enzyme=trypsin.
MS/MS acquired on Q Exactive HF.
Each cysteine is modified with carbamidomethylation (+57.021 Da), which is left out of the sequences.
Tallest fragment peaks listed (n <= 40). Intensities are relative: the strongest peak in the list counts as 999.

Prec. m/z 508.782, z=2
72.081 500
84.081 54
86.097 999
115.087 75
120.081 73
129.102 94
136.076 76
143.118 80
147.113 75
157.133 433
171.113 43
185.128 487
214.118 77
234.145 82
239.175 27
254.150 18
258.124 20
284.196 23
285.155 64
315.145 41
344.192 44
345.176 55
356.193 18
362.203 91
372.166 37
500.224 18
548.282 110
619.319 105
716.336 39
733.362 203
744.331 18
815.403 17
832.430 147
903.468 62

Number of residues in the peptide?
It contains 9 residues.

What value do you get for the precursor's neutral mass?
That works out to 1015.549 Da: (m/z − 1.00728) × 2.

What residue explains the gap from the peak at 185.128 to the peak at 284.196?
Gap of 99.068 observed, consistent with residue mass 99.068 for valine (V).

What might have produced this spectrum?
1. LAVNAWQSK (secure)

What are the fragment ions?
imm(V) at 72.081; imm(K-17) at 84.081; imm(L/I) at 86.097; y1-18 at 129.102; internal-AV-28 at 143.118; y1 at 147.113; a2 at 157.133; internal-AV at 171.113; b2 at 185.128; internal-VN at 214.118; y2 at 234.145; internal-AW at 258.124; b3 at 284.196; internal-AVN at 285.155; internal-WQ at 315.145; y3-18 at 344.192; y3-17 at 345.176; internal-AVNA at 356.193; y3 at 362.203; internal-NAW at 372.166; internal-NAWQ at 500.224; y4 at 548.282; y5 at 619.319; y6-17 at 716.336; y6 at 733.362; y7-17 at 815.403; y7 at 832.430; y8 at 903.468

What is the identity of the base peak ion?
You are looking at imm(L/I) at m/z 86.097, which corresponds to the immonium ion of leucine or isoleucine.